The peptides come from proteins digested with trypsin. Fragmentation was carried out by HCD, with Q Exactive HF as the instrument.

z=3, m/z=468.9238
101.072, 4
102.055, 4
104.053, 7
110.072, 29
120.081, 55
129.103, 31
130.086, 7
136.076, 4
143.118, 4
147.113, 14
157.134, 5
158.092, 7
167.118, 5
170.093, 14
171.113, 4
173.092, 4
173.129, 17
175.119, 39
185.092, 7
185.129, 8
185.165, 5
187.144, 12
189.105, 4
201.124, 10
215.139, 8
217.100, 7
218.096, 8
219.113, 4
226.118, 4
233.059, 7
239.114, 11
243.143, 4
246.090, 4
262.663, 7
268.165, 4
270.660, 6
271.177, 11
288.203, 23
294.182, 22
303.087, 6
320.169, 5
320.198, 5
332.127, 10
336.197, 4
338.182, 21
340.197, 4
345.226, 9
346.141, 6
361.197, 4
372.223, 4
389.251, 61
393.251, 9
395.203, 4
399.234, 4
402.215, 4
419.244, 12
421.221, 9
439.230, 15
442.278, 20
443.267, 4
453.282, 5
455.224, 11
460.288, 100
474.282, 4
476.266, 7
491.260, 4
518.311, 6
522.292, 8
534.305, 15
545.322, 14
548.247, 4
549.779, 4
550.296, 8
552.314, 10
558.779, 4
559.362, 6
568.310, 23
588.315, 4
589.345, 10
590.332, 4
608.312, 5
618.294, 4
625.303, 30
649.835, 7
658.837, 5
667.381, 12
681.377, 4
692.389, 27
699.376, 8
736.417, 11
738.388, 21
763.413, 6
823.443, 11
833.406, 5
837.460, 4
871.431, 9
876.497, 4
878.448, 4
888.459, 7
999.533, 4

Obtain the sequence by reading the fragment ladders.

The precursor has m/z 468.9238 and charge 3+, which gives a neutral mass of 1403.750 Da.

y series, C-terminal residue first, counted from water plus a proton (19.018):
y1 147.113: +128.095 = K
y2 294.182: +147.069 = F
y3 393.251: +99.069 = V
y4 522.292: +129.041 = E
y5 625.303: +103.011 = C
y6 738.388: +113.085 = L/I
y7 837.460: +99.072 = V
Delta (MH+ - last y): 567.30 = an unassigned stretch

Series: b; read from: N-terminus; start: a proton (1.007):
b? 455.224: +454.217 = an unassigned stretch
b? 568.310: +113.086 = L/I
b? 667.381: +99.071 = V

So far the sequence reads (454.217 Da)LVLCEVFK, with masses in place of the unread parts. Read L as L or I.

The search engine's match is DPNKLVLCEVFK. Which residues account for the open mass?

- DPNK: calculated 454.218, observed 454.217
Its calculated mass is 1403.748 Da, and the precursor gives 1403.750.

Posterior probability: 0.99
Peak identities: 102.055 = Imm-E; 120.081 = Imm-F; 129.103 = y1-H2O+; 130.086 = y1-NH3+; 147.113 = y1+; 185.092 = a2+; 219.113 = b4-H2O++; 294.182 = y2+; 332.127 = int(CEV); 340.197 = int(PNK); 346.141 = int(LCE); 393.251 = y3+; 453.282 = int(PNKL); 455.224 = b4+; 522.292 = y4+; 550.296 = b5-H2O+; 568.310 = b5+; 625.303 = y5+; 667.381 = b6+; 738.388 = y6+; 837.460 = y7+